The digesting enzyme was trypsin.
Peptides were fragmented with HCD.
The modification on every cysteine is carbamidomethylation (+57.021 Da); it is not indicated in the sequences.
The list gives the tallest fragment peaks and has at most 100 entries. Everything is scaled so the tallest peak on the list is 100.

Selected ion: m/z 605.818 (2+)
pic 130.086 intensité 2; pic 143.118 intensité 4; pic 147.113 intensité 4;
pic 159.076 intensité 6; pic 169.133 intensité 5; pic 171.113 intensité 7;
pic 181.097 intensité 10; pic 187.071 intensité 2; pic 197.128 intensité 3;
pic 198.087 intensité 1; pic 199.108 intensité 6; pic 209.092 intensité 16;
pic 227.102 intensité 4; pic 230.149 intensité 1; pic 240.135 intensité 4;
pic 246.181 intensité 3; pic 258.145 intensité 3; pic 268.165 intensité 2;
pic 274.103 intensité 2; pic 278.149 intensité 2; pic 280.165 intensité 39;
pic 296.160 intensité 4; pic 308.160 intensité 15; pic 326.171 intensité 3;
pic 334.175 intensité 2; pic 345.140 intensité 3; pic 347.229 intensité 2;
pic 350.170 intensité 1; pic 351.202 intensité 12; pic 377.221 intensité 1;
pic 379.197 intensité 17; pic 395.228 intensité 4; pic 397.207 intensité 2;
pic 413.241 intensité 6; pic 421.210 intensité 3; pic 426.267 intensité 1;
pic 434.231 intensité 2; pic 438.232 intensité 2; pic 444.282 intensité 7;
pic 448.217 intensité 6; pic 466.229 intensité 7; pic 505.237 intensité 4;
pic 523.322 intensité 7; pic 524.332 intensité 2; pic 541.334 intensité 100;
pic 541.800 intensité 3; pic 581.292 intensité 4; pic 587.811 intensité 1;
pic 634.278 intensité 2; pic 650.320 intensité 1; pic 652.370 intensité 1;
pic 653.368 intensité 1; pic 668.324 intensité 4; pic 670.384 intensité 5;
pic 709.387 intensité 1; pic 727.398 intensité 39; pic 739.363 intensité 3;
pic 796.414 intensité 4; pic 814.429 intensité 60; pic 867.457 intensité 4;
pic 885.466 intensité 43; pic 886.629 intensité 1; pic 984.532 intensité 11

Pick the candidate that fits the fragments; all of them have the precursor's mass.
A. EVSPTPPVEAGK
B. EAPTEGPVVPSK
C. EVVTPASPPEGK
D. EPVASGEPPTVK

Answer: D (EPVASGEPPTVK).

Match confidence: 99%
Fragment assignments:
541.334 y5
814.429 y8
885.466 y9
727.398 y7
379.197 b4-H2O
209.092 b2-H2O
308.160 b3-H2O
984.532 y10
466.229 b5-H2O
523.322 y5-H2O
171.113 int. VA
444.282 y4
199.108 a2
159.076 int. AS
169.133 int. PV-CO
867.457 y9-H2O
227.102 b2
147.113 y1
395.228 int. PPTV
796.414 y8-H2O
240.135 int. VAS-H2O
296.160 int. PPT
143.118 int. VA-CO
197.128 int. PV
246.181 y2
345.140 int. ASGE
258.145 int. VAS
326.171 b3
397.207 b4
268.165 int. PVA
274.103 int. SGE
434.231 y9-H2O++
187.071 int. GE
347.229 y3
278.149 int. PPT-H2O
130.086 y1-NH3
652.370 y6-H2O
709.387 y7-H2O
426.267 y4-H2O